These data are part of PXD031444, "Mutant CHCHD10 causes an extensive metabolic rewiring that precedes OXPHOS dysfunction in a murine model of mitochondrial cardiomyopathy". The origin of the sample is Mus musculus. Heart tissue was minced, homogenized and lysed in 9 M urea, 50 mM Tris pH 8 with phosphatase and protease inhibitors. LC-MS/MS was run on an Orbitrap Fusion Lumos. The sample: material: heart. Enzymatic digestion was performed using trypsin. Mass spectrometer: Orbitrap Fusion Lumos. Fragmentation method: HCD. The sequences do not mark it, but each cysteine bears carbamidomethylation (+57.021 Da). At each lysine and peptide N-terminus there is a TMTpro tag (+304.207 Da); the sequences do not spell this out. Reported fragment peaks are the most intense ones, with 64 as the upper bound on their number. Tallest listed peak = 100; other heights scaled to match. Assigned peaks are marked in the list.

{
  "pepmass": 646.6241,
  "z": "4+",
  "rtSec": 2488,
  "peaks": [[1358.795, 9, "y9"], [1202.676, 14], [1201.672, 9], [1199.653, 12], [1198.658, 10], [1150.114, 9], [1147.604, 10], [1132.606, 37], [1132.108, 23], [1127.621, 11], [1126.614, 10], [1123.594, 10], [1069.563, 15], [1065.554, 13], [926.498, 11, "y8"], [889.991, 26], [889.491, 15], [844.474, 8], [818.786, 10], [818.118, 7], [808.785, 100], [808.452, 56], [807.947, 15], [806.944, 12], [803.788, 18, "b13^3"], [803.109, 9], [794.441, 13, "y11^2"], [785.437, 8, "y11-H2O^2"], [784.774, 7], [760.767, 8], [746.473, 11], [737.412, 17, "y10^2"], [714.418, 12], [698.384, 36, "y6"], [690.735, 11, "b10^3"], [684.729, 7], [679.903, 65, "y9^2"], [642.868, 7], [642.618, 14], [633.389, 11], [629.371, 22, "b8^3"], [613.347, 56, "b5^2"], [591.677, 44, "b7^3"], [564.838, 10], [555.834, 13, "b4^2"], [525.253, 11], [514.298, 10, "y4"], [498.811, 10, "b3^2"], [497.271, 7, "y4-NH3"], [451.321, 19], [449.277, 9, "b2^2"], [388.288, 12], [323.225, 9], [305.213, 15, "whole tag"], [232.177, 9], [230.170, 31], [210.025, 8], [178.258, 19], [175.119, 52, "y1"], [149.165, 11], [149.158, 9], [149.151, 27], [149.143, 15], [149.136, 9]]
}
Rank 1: CKVNN(+0.98)KDLPSPIER
Estimated confidence: high
Modified residues: deamidation on N5 | Elemental formula: C94[13C]21H194N24[15N]6O33S | Intensity explained: 37% | Bond coverage: 9 of 13 | Measured neutral mass: 2582.467 Da